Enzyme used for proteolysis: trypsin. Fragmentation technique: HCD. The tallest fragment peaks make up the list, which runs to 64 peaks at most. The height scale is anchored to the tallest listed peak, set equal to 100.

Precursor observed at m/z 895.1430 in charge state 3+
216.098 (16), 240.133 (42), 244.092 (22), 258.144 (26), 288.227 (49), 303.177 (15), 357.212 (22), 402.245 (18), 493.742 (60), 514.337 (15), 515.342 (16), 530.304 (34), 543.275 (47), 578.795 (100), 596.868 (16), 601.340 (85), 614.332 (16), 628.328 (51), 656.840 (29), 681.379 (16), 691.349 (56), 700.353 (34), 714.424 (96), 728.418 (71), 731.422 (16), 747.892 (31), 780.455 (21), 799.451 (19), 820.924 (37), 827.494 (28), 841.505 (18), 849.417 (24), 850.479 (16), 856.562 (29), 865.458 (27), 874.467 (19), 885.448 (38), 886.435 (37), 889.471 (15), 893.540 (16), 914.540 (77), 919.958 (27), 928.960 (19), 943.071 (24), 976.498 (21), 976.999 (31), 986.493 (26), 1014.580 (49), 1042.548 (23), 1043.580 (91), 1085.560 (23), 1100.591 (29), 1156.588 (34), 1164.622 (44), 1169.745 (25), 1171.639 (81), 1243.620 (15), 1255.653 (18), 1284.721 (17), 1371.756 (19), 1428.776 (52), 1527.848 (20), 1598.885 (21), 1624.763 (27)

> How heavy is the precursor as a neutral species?
From (m/z − 1.00728) × 3 we get 2682.407 Da.

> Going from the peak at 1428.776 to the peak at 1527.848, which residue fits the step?
Peak-to-peak difference 99.072; matches valine (V), residue mass 99.068.

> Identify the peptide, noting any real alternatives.
(+43.01)-AEVQHQLHVAVGSLQESILAQVQR
Certainty: very strong, 99%
Also possible: none close

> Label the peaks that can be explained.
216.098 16 a2
240.133 42 int(GSL-H2O)
244.092 22 b2
258.144 26 int(GSL)
288.227 49 ?
303.177 15 y2
357.212 22 int(VGSL)
402.245 18 y3
493.742 60 b8^2
514.337 15 ?
515.342 16 ?
530.304 34 y4
543.275 47 b9^2
578.795 100 b10^2
596.868 16 ?
601.340 85 y5
614.332 16 ?
628.328 51 b11^2
656.840 29 b12^2
681.379 16 ?
691.349 56 b13-H2O^2
700.353 34 b13^2
714.424 96 y6
728.418 71 ?
731.422 16 ?
747.892 31 b14-H2O^2
780.455 21 ?
799.451 19 ?
820.924 37 b15^2
827.494 28 ?
841.505 18 ?
849.417 24 b7
850.479 16 ?
856.562 29 ?
865.458 27 ?
874.467 19 ?
885.448 38 b16^2
886.435 37 ?
889.471 15 precursor-NH3^3
893.540 16 ?
914.540 77 y8
919.958 27 b17-H2O^2
928.960 19 b17^2
943.071 24 ?
976.498 21 b18-H2O^2
976.999 31 b18-NH3^2
986.493 26 ?
1014.580 49 ?
1042.548 23 ?
1043.580 91 y9
1085.560 23 ?
1100.591 29 ?
1156.588 34 b10
1164.622 44 ?
1169.745 25 ?
1171.639 81 y10
1243.620 15 ?
1255.653 18 b11
1284.721 17 y11
1371.756 19 y12
1428.776 52 y13
1527.848 20 y14
1598.885 21 y15
1624.763 27 ?

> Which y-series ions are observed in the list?
y2, y3, y4, y5, y6, y8, y9, y10, y11, y12, y13, y14 and y15.

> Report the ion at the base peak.
For m/z 578.795, the assignment is b10^2: the first 10 residues (AEVQHQLHVA), charge 2+.

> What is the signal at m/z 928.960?
mz=928.960; ion=b17^2; description=the first 17 residues (AEVQHQLHVAVGSLQES), charge 2+